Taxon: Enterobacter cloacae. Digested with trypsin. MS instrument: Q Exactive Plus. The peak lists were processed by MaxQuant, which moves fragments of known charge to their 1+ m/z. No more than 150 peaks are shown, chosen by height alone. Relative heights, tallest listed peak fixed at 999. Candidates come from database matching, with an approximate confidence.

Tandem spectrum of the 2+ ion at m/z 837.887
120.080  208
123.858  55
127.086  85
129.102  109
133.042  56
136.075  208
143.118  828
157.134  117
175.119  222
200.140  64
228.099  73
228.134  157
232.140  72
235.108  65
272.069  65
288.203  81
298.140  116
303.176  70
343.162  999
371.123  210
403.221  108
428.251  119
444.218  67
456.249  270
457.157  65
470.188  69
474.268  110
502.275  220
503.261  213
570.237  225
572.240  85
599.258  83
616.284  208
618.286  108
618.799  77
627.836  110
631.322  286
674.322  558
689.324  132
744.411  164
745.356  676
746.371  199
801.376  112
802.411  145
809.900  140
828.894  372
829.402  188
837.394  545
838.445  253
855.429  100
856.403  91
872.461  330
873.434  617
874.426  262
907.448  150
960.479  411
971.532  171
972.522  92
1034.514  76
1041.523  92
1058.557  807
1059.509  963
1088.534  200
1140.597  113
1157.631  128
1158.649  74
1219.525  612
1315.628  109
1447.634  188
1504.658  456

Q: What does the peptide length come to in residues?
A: 14 residues in total.

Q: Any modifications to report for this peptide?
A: Yes. Reportable: carbamidomethylation on the N-terminus and carbamidomethylation on C5.

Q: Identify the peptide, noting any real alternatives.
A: [+57.0215]-IGDLC[+57.0215]WQAGDQQAR
Chance of being right: 0.85
Alternative assignments: n/a

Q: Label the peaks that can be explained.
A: 175.119 y1 +R, 502.275 y4 +QQA, 674.322 y6 +GD, 745.356 y7 +A, 873.434 y8 +Q, 1059.509 y9 +W, 1219.525 y10 +C[+57.0215], 1447.634 y12 +DL, 1504.658 y13 +G, 228.134 b2 +[+57.0215]-IG, 343.162 b3 +D, 456.249 b4 +L, 616.284 b5 +C[+57.0215], 856.403 y8-NH3, 143.118 a1, 200.140 a2, 428.251 a4, 828.894 prec-H2O++, 133.042 immonium C(cam), 829.402 prec-H2O++ M+1

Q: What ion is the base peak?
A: The peak at m/z 343.162 is the ion b3, which here means the first 3 residues (IGD), charge 1+.

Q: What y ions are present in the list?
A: y1, y4, y6, y7, y8, y9, y10, y12 and y13.